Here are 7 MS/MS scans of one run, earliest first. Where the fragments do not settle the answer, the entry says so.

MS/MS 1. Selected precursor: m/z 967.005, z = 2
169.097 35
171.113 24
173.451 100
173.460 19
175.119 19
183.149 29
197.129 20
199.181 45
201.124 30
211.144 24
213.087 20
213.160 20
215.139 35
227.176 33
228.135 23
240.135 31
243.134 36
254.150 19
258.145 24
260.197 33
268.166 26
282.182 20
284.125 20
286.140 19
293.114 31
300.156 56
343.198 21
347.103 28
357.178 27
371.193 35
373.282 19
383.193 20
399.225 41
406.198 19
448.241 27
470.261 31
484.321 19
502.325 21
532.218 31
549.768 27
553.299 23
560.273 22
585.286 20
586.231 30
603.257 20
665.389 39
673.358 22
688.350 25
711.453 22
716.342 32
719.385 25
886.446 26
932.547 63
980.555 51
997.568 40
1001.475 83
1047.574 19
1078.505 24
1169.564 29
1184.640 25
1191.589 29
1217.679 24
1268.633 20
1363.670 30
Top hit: K(+57.02)AC(+57.02)DALGLDPAVYELLK
Probability correct: 0.65
Fragment assignments:
169.097 35 ?
171.113 24 ?
173.451 100 ?
173.460 19 ?
175.119 19 ?
183.149 29 ?
197.129 20 ?
199.181 45 ?
201.124 30 ?
211.144 24 ?
213.087 20 ?
213.160 20 ?
215.139 35 ?
227.176 33 ?
228.135 23 ?
240.135 31 b2-NH3+
243.134 36 ?
254.150 19 ?
258.145 24 ?
260.197 33 y2+
268.166 26 int PAV
282.182 20 ?
284.125 20 int DPA
286.140 19 int GLD
293.114 31 ?
300.156 56 int DAL
343.198 21 ?
347.103 28 int AC(+57.02)D
357.178 27 int DALG
371.193 35 ?
373.282 19 y3+
383.193 20 int GLDP
399.225 41 int LGLD
406.198 19 int YEL
448.241 27 ?
470.261 31 ?
484.321 19 ?
502.325 21 y4+
532.218 31 b4+
549.768 27 b10++
553.299 23 ?
560.273 22 int PAVYE
585.286 20 b11++
586.231 30 b5-NH3+
603.257 20 b5+
665.389 39 y5+
673.358 22 int PAVYEL
688.350 25 a6+
711.453 22 ?
716.342 32 b6+
719.385 25 ?
886.446 26 b8+
932.547 63 y8+
980.555 51 ?
997.568 40 ?
1001.475 83 b9+
1047.574 19 y9+
1078.505 24 ?
1169.564 29 b11+
1184.640 25 ?
1191.589 29 ?
1217.679 24 y11+
1268.633 20 b12+
1363.670 30 ?

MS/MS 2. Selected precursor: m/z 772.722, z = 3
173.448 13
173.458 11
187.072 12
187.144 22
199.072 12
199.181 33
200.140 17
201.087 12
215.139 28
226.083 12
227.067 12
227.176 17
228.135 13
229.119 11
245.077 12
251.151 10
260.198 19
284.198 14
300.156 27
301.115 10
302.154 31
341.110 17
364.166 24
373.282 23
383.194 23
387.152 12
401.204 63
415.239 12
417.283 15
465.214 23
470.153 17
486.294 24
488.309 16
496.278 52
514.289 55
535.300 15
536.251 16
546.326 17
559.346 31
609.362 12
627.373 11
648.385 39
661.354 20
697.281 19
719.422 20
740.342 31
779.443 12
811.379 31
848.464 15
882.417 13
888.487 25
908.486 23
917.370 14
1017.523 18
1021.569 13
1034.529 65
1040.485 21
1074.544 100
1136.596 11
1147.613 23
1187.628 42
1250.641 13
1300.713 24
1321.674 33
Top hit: EN(+0.98)NEQVMAVLIGENLDEAAKK
Probability correct: 0.75
Other candidates: ENN(+0.98)EQVMAVLIGENLDEAAKK, probability 0.25
Fragment assignments under the best match:
173.448 13 ?
173.458 11 ?
187.072 12 ?
187.144 22 ?
199.072 12 ?
199.181 33 ?
200.140 17 ?
201.087 12 ?
215.139 28 ?
226.083 12 ?
227.067 12 b2-H2O+
227.176 17 ?
228.135 13 ?
229.119 11 ?
245.077 12 b2+
251.151 10 ?
260.198 19 ?
284.198 14 int AVL
300.156 27 int IGE
301.115 10 int GEN
302.154 31 int VMA
341.110 17 b3-H2O+
364.166 24 ?
373.282 23 ?
383.194 23 ?
387.152 12 int DEAA
401.204 63 ?
415.239 12 int MAVL
417.283 15 y4+
465.214 23 ?
470.153 17 b4-H2O+
486.294 24 ?
488.309 16 ?
496.278 52 ?
514.289 55 ?
535.300 15 ?
536.251 16 ?
546.326 17 y5+
559.346 31 ?
609.362 12 ?
627.373 11 ?
648.385 39 ?
661.354 20 y6+
697.281 19 b6-H2O+
719.422 20 ?
740.342 31 ?
779.443 12 ?
811.379 31 ?
848.464 15 ?
882.417 13 ?
888.487 25 y8+
908.486 23 ?
917.370 14 b8+
1017.523 18 y9+
1021.569 13 ?
1034.529 65 ?
1040.485 21 ?
1074.544 100 y10+
1136.596 11 ?
1147.613 23 ?
1187.628 42 y11+
1250.641 13 ?
1300.713 24 y12+
1321.674 33 ?

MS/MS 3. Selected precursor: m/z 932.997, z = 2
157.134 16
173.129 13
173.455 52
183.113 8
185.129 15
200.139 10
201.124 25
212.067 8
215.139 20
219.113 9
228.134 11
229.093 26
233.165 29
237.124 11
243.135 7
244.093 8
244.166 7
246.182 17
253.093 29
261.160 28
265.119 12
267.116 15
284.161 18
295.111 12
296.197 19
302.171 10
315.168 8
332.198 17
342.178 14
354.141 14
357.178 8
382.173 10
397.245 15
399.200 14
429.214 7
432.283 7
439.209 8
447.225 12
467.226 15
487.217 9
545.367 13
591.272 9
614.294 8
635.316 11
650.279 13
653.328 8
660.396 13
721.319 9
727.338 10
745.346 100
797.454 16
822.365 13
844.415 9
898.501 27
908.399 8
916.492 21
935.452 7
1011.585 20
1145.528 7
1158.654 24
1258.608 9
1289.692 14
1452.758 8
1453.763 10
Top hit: LSLT(-18.01)YM(+15.99)FITHDLSVVK
Probability correct: 0.80
Fragment assignments:
157.134 16 ?
173.129 13 a2+
173.455 52 ?
183.113 8 b2-H2O+
185.129 15 ?
200.139 10 ?
201.124 25 b2+
212.067 8 ?
215.139 20 ?
219.113 9 ?
228.134 11 ?
229.093 26 ?
233.165 29 ?
237.124 11 ?
243.135 7 ?
244.093 8 ?
244.166 7 ?
246.182 17 y2+
253.093 29 ?
261.160 28 ?
265.119 12 ?
267.116 15 ?
284.161 18 int SLT(-18.01)
295.111 12 ?
296.197 19 b3-H2O+
302.171 10 ?
315.168 8 ?
332.198 17 ?
342.178 14 ?
354.141 14 int THD
357.178 8 ?
382.173 10 ?
397.245 15 b4+
399.200 14 ?
429.214 7 ?
432.283 7 y4+
439.209 8 ?
447.225 12 int SLT(-18.01)Y
467.226 15 int ITHD
487.217 9 ?
545.367 13 y5+
591.272 9 ?
614.294 8 ?
635.316 11 ?
650.279 13 ?
653.328 8 ?
660.396 13 y6+
721.319 9 ?
727.338 10 ?
745.346 100 ?
797.454 16 y7+
822.365 13 ?
844.415 9 ?
898.501 27 y8+
908.399 8 ?
916.492 21 ?
935.452 7 ?
1011.585 20 y9+
1145.528 7 ?
1158.654 24 y10+
1258.608 9 ?
1289.692 14 ?
1452.758 8 ?
1453.763 10 ?

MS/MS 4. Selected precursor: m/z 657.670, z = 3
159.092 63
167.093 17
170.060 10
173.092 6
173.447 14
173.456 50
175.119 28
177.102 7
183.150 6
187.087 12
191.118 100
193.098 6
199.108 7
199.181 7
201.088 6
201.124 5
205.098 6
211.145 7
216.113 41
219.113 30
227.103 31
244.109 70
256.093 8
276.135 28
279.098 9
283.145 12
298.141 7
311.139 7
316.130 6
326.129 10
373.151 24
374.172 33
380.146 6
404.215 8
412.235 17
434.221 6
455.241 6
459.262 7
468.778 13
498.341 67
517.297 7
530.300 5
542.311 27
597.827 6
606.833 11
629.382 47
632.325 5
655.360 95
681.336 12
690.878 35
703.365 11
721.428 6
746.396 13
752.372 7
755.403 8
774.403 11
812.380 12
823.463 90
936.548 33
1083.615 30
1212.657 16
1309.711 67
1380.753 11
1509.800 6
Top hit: AFGWEAPEFIH(+57.02)MPLLR
Probability correct: 0.90
Molecular formula: C94H135N23O22S | Calculated monoisotopic mass: 1969.9873 Da | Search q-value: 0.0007 | Organism: Fusobacterium nucleatum | Stretches of unproven order: A1-F2, P13-L15
Fragment assignments:
159.092 63 imm W
167.093 17 ?
170.060 10 ?
173.092 6 int EA-CO
173.447 14 ?
173.456 50 ?
175.119 28 y1+
177.102 7 int FG-CO
183.150 6 int PL-CO
187.087 12 ?
191.118 100 a2+
193.098 6 ?
199.108 7 int PE-CO
199.181 7 ?
201.088 6 int EA
201.124 5 ?
205.098 6 int FG
211.145 7 int PL
216.113 41 int GW-CO
219.113 30 b2+
227.103 31 int PE
244.109 70 int GW
256.093 8 ?
276.135 28 b3+
279.098 9 ?
283.145 12 ?
298.141 7 int EAP
311.139 7 ?
316.130 6 int WE
326.129 10 int H(+57.02)M
373.151 24 int GWE
374.172 33 int PEF
380.146 6 ?
404.215 8 ?
412.235 17 y6++
434.221 6 ?
455.241 6 int FIH(+57.02)
459.262 7 ?
468.778 13 y7++
498.341 67 y4+
517.297 7 ?
530.300 5 ?
542.311 27 y8++
597.827 6 y9-H2O++
606.833 11 y9++
629.382 47 y5+
632.325 5 ?
655.360 95 y10++
681.336 12 int PEFIH(+57.02)
690.878 35 y11++
703.365 11 ?
721.428 6 ?
746.396 13 y12-H2O++
752.372 7 ?
755.403 8 y12++
774.403 11 ?
812.380 12 int PEFIH(+57.02)M
823.463 90 y6+
936.548 33 y7+
1083.615 30 y8+
1212.657 16 y9+
1309.711 67 y10+
1380.753 11 y11+
1509.800 6 y12+

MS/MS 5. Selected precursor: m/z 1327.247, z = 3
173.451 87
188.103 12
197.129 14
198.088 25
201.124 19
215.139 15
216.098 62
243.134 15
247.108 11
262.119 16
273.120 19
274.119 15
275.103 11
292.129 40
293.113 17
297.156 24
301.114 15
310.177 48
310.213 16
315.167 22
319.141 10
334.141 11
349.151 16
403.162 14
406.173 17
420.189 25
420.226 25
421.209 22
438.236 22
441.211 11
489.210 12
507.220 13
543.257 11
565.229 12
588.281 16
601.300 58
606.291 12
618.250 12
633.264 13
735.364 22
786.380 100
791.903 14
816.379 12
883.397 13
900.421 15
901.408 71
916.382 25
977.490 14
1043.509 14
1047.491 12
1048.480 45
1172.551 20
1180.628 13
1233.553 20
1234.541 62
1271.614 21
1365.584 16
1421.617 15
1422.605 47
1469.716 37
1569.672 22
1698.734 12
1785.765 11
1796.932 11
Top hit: NTVSGFNSSAFGSQYEVTGNFSGAFGMGEFN(+0.98)GQYQYK isolated at M+1
Probability correct: 0.90
Molecular formula: C177H244N44O60S | Calculated monoisotopic mass: 3977.7115 Da | Organism: Fusobacterium nucleatum | Stretches of unproven order: N1-T2, S4-F6, N7-A24, G28-E29, G32-Q33, Y36-K37
Fragment assignments:
173.451 87 ?
188.103 12 a2+
197.129 14 ?
198.088 25 b2-H2O+
201.124 19 int TV
215.139 15 ?
216.098 62 b2+
243.134 15 ?
247.108 11 ?
262.119 16 int FN
273.120 19 int GSQ
274.119 15 ?
275.103 11 int YE-H2O
292.129 40 int QY
293.113 17 int YE
297.156 24 b3-H2O+
301.114 15 int N(+0.98)GQ
310.177 48 y2+
310.213 16 ?
315.167 22 b3+
319.141 10 int GFN
334.141 11 int GEF
349.151 16 int FNS
403.162 14 ?
406.173 17 int SGFN
420.189 25 int QYQ
420.226 25 y3-H2O+
421.209 22 y3-NH3+
438.236 22 y3+
441.211 11 b5-H2O+
489.210 12 ?
507.220 13 ?
543.257 11 ?
565.229 12 ?
588.281 16 b6-H2O+
601.300 58 y4+
606.291 12 b6+
618.250 12 ?
633.264 13 ?
735.364 22 ?
786.380 100 y6+
791.903 14 ?
816.379 12 ?
883.397 13 ?
900.421 15 ?
901.408 71 y7+
916.382 25 ?
977.490 14 ?
1043.509 14 ?
1047.491 12 ?
1048.480 45 y8+
1172.551 20 ?
1180.628 13 ?
1233.553 20 ?
1234.541 62 y10+
1271.614 21 ?
1365.584 16 y11+
1421.617 15 ?
1422.605 47 y12+
1469.716 37 ?
1569.672 22 y13+
1698.734 12 ?
1785.765 11 ?
1796.932 11 ?

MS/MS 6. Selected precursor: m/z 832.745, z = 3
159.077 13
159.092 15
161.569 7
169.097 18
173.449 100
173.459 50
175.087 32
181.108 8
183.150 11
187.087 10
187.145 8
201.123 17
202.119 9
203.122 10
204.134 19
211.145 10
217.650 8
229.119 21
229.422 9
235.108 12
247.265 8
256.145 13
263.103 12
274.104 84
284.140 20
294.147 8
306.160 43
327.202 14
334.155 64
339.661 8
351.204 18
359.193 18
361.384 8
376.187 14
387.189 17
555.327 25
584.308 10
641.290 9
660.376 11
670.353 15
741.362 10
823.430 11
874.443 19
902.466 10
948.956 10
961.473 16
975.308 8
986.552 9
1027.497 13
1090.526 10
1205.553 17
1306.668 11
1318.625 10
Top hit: TGDIIDFITTTIDESGFN(+0.98)GHLTK
Probability correct: 0.90
Molecular formula: C110H170N26O40 | Calculated monoisotopic mass: 2495.2068 Da | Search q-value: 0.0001 | Organism: Fusobacterium nucleatum | Stretches of unproven order: T1-G2, I5-T11, G16-F17, G19-K23
Fragment assignments:
159.077 13 b2+
159.092 15 ?
161.569 7 ?
169.097 18 ?
173.449 100 ?
173.459 50 ?
175.087 32 ?
181.108 8 ?
183.150 11 ?
187.087 10 ?
187.145 8 ?
201.123 17 ?
202.119 9 ?
203.122 10 ?
204.134 19 ?
211.145 10 ?
217.650 8 ?
229.119 21 ?
229.422 9 ?
235.108 12 ?
247.265 8 ?
256.145 13 ?
263.103 12 ?
274.104 84 b3+
284.140 20 ?
294.147 8 ?
306.160 43 ?
327.202 14 ?
334.155 64 ?
339.661 8 ?
351.204 18 ?
359.193 18 a4+
361.384 8 ?
376.187 14 int IDF
387.189 17 b4+
555.327 25 y5+
584.308 10 ?
641.290 9 ?
660.376 11 ?
670.353 15 y6+
741.362 10 ?
823.430 11 ?
874.443 19 y8+
902.466 10 ?
948.956 10 ?
961.473 16 y9+
975.308 8 ?
986.552 9 ?
1027.497 13 ?
1090.526 10 y10+
1205.553 17 y11+
1306.668 11 ?
1318.625 10 y12+

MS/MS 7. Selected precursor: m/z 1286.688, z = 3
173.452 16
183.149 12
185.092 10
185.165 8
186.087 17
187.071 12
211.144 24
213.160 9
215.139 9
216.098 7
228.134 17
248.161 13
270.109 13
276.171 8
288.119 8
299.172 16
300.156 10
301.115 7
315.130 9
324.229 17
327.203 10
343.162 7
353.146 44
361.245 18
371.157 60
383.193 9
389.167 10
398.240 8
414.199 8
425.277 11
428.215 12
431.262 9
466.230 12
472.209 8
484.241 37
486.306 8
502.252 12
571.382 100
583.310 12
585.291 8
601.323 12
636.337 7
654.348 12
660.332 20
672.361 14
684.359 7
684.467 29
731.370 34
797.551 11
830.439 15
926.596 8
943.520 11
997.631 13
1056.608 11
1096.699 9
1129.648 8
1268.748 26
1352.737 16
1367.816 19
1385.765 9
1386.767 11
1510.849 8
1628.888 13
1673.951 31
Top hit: DATTIVAINTNAN(+0.98)APIFKNADYGIVGDVAEILPLLTK isolated at M+1
Probability correct: 0.25
Other candidates: DATTIVAIN(+0.98)TNANAPIFKNADYGIVGDVAEILPLLTK isolated at M+1, probability 0.20; DATTIVAINTNANAPIFKN(+0.98)ADYGIVGDVAEILPLLTK isolated at M+1, probability 0.20; DATTIVAINTN(+0.98)ANAPIFKNADYGIVGDVAEILPLLTK isolated at M+1, probability 0.20
Organism: Fusobacterium nucleatum
Fragment assignments under the best match:
173.452 16 ?
183.149 12 int PI-CO
185.092 10 ?
185.165 8 int IV-CO
186.087 17 int NA
187.071 12 b2+
211.144 24 int PI
213.160 9 int IV
215.139 9 int TI
216.098 7 int NT
228.134 17 int IN
248.161 13 y2+
270.109 13 b3-H2O+
276.171 8 int FK
288.119 8 b3+
299.172 16 int AIN
300.156 10 int VAE
301.115 7 int NAN(+0.98)
315.130 9 ?
324.229 17 int ILP
327.203 10 int GIVG
343.162 7 int GDVA
353.146 44 ?
361.245 18 y3+
371.157 60 b4-H2O+
383.193 9 ?
389.167 10 b4+
398.240 8 int VAIN
414.199 8 ?
425.277 11 int PLLT
428.215 12 ?
431.262 9 ?
466.230 12 ?
472.209 8 ?
484.241 37 b5-H2O+
486.306 8 int PIFK
502.252 12 b5+
571.382 100 y5+
583.310 12 b6-H2O+
585.291 8 ?
601.323 12 b6+
636.337 7 ?
654.348 12 b7-H2O+
660.332 20 ?
672.361 14 b7+
684.359 7 ?
684.467 29 y6+
731.370 34 ?
797.551 11 y7+
830.439 15 ?
926.596 8 y8+
943.520 11 ?
997.631 13 y9+
1056.608 11 ?
1096.699 9 y10+
1129.648 8 ?
1268.748 26 y12+
1352.737 16 ?
1367.816 19 y13+
1385.765 9 ?
1386.767 11 ?
1510.849 8 ?
1628.888 13 y31++
1673.951 31 ?

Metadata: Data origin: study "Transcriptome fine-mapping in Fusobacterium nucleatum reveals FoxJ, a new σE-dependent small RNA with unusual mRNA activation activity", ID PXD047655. Sampled organism(s): Fusobacterium nucleatum subsp. nucleatum ATCC 23726. The study maps transcript 5' and 3' ends in Fusobacterium nucleatum and characterises FoxJ, a sigma E-dependent small RNA. Proteomics compared cells overexpressing FoxJ from a plasmid with empty-plasmid controls, by analysis of an excised SDS gel band and by label-free total proteome analysis. Recorded for this sample: strain: ATCC 23726; material: cells; genome: NZ_CP028109.1. The digestion used trypsin. Measured on Orbitrap Fusion (HCD).